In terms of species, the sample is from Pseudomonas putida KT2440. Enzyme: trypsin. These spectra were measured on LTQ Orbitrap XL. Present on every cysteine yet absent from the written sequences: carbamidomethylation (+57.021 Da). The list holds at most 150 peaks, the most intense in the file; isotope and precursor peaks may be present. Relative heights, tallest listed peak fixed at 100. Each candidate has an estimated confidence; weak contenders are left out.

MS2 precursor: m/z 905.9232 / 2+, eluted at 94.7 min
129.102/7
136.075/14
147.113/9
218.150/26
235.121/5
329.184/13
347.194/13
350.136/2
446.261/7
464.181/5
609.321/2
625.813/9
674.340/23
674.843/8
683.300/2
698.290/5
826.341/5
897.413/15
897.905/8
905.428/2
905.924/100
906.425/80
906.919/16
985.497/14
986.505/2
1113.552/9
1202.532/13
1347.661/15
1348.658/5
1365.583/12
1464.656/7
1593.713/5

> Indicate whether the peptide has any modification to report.
The answer is no.

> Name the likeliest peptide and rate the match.
YGENPHQSAAFYVEAK (99%)

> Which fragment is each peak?
147.113 = y1+, 218.150 = y2+, 347.194 = y3+, 446.261 = y4+, 609.321 = y5+, 985.497 = y9+, 1113.552 = y10+, 625.813 = y11++, 1347.661 = y12+, 674.340 = y12++, 350.136 = b3+, 464.181 = b4+, 698.290 = b6+, 826.341 = b7+, 1202.532 = b11+, 1365.583 = b12+, 683.300 = b12++, 1464.656 = b13+, 1593.713 = b14+, 129.102 = y1-H2O+, 329.184 = y3-H2O+, 897.413 = parent-NH3++, 905.924 = parent++, 235.121 = int PH, 136.075 = immonium Y, 674.843 = y12++ 13C, 906.425 = parent++ 13C, 906.919 = parent++ 13C2, 986.505 = y9+ 13C, 1348.658 = y12+ 13C

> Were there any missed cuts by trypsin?
Count: 0.